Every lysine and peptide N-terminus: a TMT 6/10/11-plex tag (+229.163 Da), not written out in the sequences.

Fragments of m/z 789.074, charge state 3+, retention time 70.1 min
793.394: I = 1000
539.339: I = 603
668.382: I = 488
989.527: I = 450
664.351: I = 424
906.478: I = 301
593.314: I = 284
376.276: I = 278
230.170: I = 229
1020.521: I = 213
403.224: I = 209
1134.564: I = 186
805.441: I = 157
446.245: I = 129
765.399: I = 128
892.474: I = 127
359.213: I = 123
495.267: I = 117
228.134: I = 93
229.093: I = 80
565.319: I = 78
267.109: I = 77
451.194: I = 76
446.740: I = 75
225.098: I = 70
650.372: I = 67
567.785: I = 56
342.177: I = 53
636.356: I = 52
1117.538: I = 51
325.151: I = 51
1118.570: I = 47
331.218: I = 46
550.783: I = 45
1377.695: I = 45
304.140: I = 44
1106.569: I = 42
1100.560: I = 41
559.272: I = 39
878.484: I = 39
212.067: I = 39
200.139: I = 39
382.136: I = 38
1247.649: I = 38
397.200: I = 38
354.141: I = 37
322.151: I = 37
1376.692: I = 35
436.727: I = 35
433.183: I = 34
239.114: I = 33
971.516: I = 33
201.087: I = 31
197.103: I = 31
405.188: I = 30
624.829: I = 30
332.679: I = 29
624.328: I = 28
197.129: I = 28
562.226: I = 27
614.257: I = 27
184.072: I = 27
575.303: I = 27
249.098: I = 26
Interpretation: ESFAELNNLEPSHEYK
Assignment confidence: 0.99
Molecular formula: C100[13C]8H163N23[15N]2O34 | Calculated monoisotopic mass: 2364.2003 Da | Share of listed intensity explained: 93% | Bonds covered: 15 of 15 | Protein: Bent, isoform F (bt, D1YSG0) | Protein positions: 4240-4255 | Organism: Drosophila melanogaster
Annotation:
197.103	internal SH-CO
200.139	internal LN-CO
201.087	internal AE
225.098	internal SH
228.134	internal LN
229.093	internal NN
230.170	cleaved tag
239.114	internal HE-CO
249.098	internal HE-H2O
267.109	internal HE
304.140	internal PSH-H2O
322.151	internal PSH
331.218	a1
342.177	internal LNN
354.141	internal SHE
359.213	b1
376.276	y1
403.224	y4^2
446.245	b2
446.740	y5^2
451.194	internal EPSH
495.267	y6^2
539.339	y2
550.783	y7-H2O^2
565.319	a3
575.303	b3-H2O
593.314	b3
614.257	internal PSHEY
636.356	a4
650.372	y3-H2O
664.351	b4
668.382	y3
765.399	a5
793.394	b5
805.441	y4
878.484	a6
892.474	y5
906.478	b6
971.516	y6-H2O
989.527	y6
1020.521	b7
1100.560	y7-H2O
1106.569	a8
1117.538	b8-NH3
1118.570	y7
1134.564	b8
1247.649	b9
1376.692	b10
1377.695	b10 M+1

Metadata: Derived from Drosophila melanogaster. Sample details: run type: fraction series; strain: w1118; material: thorax (skeletal muscle), male; mixed conditions: age 1 week and 8 weeks; fraction: 8. The protease here was trypsin. Run on Orbitrap Fusion, fragmented with HCD.